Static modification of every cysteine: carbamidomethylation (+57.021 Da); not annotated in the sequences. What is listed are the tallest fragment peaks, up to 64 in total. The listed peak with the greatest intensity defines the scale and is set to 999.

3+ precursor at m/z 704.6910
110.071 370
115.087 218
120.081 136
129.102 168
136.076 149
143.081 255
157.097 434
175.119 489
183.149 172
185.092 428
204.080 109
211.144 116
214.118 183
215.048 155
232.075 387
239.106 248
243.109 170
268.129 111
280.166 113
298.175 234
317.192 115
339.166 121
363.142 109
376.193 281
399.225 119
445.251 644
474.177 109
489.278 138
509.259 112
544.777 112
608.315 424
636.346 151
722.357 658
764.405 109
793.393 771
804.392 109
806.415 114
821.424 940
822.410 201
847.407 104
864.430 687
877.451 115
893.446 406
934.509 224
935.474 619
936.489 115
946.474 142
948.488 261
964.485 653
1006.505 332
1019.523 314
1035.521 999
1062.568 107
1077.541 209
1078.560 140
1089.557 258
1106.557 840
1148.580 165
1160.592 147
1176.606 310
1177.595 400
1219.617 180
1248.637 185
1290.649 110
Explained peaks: 1035.52 -> b11; 1106.56 -> b12; 793.39 -> y8; 864.43 -> y9; 722.36 -> y7; 964.49 -> b10; 445.25 -> y5; 935.47 -> y10; 175.12 -> y1; 157.10 -> a2; 185.09 -> b2; 608.32 -> y6; 893.45 -> b9; 1177.60 -> b13; 110.07 -> Imm-H; 1006.51 -> y11; 143.08 -> int. AA; 298.18 -> b3; 115.09 -> int. AA-CO; 1077.54 -> y12; 822.41 -> b8; 1248.64 -> b14; 214.12 -> int. AAA; 1219.62 -> y14; 183.15 -> int. PL-CO; 1148.58 -> y13; 136.08 -> Imm-Y; 946.47 -> b10-H2O; 1078.56 -> a12; 399.23 -> b4; 211.14 -> int. PL; 317.19 -> y3; 936.49 -> a10; 280.17 -> b3-H2O; 544.78 -> b12-H2O++; 509.26 -> b11-H2O++; 1290.65 -> y15; 804.39 -> b8-H2O; 847.41 -> y9-NH3
Candidate: SPLTSAQHAAAAAAAANYGAAAR (almost certain, 99%)
Modified residues: none; Chemical formula: C89H142N30O30; Precursor mass error: +0.2 ppm; Backbone bonds with an ion: 16 of 22; Observed mass: 2111.051 Da

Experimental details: Organisms in this study: Spodoptera frugiperda and Trichoplusia ni. Recorded for this sample: strain: Sf21; material: cells; extract: tryptic peptides, high pH reversed-phase prefractionated; method: MaxQuant Andromeda peak list, HCD FTMS. Enzyme: trypsin. The peak lists were processed by MaxQuant, which moves fragments of known charge to their 1+ m/z.